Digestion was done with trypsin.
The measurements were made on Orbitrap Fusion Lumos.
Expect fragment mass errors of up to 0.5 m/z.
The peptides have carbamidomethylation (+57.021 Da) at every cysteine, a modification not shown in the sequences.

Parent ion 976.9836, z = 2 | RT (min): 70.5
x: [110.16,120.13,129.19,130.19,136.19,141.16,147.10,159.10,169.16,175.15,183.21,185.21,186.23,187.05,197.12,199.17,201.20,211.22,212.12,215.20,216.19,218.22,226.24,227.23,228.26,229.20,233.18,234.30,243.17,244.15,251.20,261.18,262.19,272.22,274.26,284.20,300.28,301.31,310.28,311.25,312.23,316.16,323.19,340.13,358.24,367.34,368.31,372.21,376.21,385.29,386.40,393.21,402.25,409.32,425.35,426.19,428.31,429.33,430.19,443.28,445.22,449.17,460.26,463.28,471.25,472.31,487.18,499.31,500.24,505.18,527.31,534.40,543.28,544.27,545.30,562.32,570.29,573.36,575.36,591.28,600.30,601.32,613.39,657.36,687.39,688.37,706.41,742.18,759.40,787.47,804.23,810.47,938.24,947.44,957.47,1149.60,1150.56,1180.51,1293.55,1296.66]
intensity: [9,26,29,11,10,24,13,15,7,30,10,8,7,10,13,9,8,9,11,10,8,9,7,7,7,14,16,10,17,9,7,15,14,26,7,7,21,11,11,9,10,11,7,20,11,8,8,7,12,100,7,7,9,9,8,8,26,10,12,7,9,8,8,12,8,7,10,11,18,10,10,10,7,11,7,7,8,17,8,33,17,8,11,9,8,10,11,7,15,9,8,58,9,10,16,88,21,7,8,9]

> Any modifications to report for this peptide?
No reportable modification.

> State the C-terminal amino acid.
Arginine, i.e. R.

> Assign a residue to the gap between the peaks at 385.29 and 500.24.
gap=114.95; residue=aspartate (D); residue mass=115.03

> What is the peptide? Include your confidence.
- IWENNFPNQPNVDPLR, 0.99

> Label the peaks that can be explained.
120.13 imm. F, 159.10 imm. W, 175.15 y1+, 272.22 a2+, 300.28 b2+, 367.34 y3-H2O+, 368.31 y3-NH3+, 385.29 y3+, 386.40 y3+ iso1, 500.24 y4+, 543.28 b4+, 575.36 y10++, 657.36 b5+, 810.47 y7+, 1149.60 y10+, 1150.56 y10+ iso1, 1296.66 y11+

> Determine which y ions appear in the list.
y1, y3, y4, y7, y10 and y11.

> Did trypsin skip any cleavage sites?
None.

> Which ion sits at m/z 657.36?
At m/z 657.36 the ion is b5+, which denotes the first 5 residues (IWENN), charge 1+.

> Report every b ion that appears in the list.
b2, b4 and b5.